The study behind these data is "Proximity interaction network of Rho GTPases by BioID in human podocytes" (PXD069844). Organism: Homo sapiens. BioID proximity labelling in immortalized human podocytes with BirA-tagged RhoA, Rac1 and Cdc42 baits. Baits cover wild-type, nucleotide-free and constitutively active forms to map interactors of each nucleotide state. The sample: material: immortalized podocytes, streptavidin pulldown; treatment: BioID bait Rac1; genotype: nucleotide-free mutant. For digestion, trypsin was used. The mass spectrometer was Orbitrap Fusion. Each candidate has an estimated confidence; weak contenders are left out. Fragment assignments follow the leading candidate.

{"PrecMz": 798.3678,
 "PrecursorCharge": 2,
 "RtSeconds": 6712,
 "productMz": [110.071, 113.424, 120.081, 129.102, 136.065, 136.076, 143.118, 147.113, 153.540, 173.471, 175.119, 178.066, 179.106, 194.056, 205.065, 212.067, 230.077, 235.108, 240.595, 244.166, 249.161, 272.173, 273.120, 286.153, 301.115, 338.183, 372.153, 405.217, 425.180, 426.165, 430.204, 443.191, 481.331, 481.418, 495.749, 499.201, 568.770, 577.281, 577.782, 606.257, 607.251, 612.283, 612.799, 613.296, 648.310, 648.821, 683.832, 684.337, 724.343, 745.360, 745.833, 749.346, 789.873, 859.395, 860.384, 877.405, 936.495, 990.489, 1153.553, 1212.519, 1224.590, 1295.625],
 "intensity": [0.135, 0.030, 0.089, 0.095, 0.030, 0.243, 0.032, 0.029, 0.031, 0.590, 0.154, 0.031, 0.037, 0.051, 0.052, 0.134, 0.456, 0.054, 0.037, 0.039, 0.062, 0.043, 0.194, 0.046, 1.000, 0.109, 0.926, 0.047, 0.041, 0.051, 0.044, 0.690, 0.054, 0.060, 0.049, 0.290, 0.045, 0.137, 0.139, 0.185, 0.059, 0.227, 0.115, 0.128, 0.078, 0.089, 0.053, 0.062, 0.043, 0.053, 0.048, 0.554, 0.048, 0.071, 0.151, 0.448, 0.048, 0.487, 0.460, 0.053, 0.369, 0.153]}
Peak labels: 175.12: y1 +R; 338.18: y2 +Y; 499.20: y3 +C[Carboxymethyl]; 612.28: y4 +L; 749.35: y5 +H; 877.41: y6 +Q; 990.49: y7 +L; 495.75: y7^2; 1153.55: y8 +Y; 577.28: y8^2; 1224.59: y9 +A; 612.80: y9^2; 1295.63: y10 +A; 648.31: y10^2; 683.83: y11^2 +A; 230.08: b2 +[Formyl]-SN; 301.12: b3 +A; 372.15: b4 +A; 443.19: b5 +A; 606.26: b6 +Y; 860.38: y6-NH3; 568.77: y8-NH3^2; 212.07: b2-H2O; 425.18: b5-H2O; 426.17: b5-NH3; 273.12: a3; 235.11: int AY; 405.22: int YLQ; 110.07: imm. H; 136.08: imm. Y; 577.78: y8^2+i; 613.30: y9^2+i; 684.34: y11^2+i
Top candidate: [Formyl]-SNAAAYLQHLC[Carboxymethyl]YR [0.85]
Chemical formula: C69H102N20O22S
Precursor mass error: +0.8 ppm
Matched intensity: 81%
Cleavages seen: 11 of 12
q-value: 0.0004
Source protein: Catenin delta-1 (CTNND1, O60716)
Protein positions: 384-396
Protein's organism: Homo sapiens
Order not shown by the fragments: S1-N2